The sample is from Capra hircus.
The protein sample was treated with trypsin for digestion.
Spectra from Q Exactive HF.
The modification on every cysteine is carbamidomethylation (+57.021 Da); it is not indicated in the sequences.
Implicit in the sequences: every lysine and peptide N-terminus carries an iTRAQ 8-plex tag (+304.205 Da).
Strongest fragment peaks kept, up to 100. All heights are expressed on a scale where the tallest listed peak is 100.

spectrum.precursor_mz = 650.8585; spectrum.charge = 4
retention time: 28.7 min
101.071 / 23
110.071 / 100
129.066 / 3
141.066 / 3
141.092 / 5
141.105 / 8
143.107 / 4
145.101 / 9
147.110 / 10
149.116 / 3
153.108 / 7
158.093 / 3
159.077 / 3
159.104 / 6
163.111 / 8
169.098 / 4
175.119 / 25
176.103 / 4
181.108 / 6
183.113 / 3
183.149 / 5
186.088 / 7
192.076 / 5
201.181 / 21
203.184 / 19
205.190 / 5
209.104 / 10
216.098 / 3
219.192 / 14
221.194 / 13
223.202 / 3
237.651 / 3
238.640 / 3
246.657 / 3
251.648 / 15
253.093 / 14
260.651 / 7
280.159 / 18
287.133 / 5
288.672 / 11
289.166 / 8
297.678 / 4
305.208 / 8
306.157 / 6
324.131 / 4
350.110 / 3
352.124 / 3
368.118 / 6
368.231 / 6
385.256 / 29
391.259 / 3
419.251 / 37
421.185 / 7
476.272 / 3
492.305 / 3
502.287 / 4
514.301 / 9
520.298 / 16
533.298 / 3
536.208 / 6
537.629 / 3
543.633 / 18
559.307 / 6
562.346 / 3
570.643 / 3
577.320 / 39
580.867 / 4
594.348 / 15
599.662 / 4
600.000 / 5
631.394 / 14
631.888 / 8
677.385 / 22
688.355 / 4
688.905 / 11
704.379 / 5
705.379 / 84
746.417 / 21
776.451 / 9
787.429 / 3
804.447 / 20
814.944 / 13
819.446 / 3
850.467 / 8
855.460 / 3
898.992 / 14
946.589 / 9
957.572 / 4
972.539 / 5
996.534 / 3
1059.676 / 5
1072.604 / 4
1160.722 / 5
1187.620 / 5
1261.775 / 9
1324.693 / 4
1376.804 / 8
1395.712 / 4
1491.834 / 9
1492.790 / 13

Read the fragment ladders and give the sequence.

Precursor neutral mass is 2599.405 Da (m/z 650.8585, charge state 4+).

In the y series, reading runs from the C-terminus and begins at water plus a proton (19.018):
y1 175.119: +156.101 = R
y3 385.256: +210.137 = possibly L/I + P
y4 514.301: +129.045 = E
y5 946.589: +432.288 = K(+304.21)
y6 1059.676: +113.087 = L/I
y7 1160.722: +101.046 = T
y8 1261.775: +101.053 = T
y9 1376.804: +115.029 = D
y10 1491.834: +115.030 = D
The last y ion falls 1108.58 short of MH+, which corresponds to a stretch of undetermined residues

b series, N-terminal residue first, counted from a proton (1.007):
b1 419.251: +418.244 = N with the terminal +304.21
b2 520.298: +101.047 = T
b3 577.320: +57.022 = G
b4 705.379: +128.059 = Q
b5 804.447: +99.068 = V
b7 972.539: +168.092 = possibly A + P

The complement of y 1491.834 lies 137.05 from b 972.539: H

Together the steps give NTGQV[gap 168.092]HDDTTLKE[gap 210.137]R, with each open stretch written as its mass. L is written for L/I.

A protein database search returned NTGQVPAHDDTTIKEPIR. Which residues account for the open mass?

The gap of 168.092 is PA, calculated 168.090.
The gap of 210.137 is PI, calculated 210.137.
Total: 2599.418 Da calculated, 2599.405 Da from the precursor.

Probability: 99%
Fragment assignments:
110.071 imm. H
705.379 b_4
577.320 b_3
419.251 b_1
385.256 y_3
175.119 y_1
101.071 imm. Q
677.385 a_4
746.417 y_10++
804.447 b_5
543.633 y_11+++
520.298 b_2
253.093 int. HD
898.992 y_13++
631.394 y_8++
814.944 y_11++
688.905 y_9++
209.104 int. AH
776.451 a_5
1261.775 y_8
946.589 y_5
1491.834 y_10
514.301 y_4
850.467 y_12++
1376.804 y_9
186.088 int. GQ
421.185 int. PAHD
181.108 int. AH-CO
368.118 int. HDD
368.231 y_3-NH3
559.307 b_3-H2O
306.157 int. PAH
536.208 int. PAHDD
600.000 y_13+++ M+1
287.133 int. TGQ
1059.676 y_6
1160.722 y_7
972.539 b_7
580.867 y_7++
169.098 int. PA
502.287 b_2-H2O
688.355 b_4-NH3
324.131 int. AHD
599.662 y_13+++
159.077 int. TG
787.429 b_5-NH3
492.305 a_2
391.259 a_1
141.066 int. TG-H2O
158.093 y_1-NH3
562.346 int. KE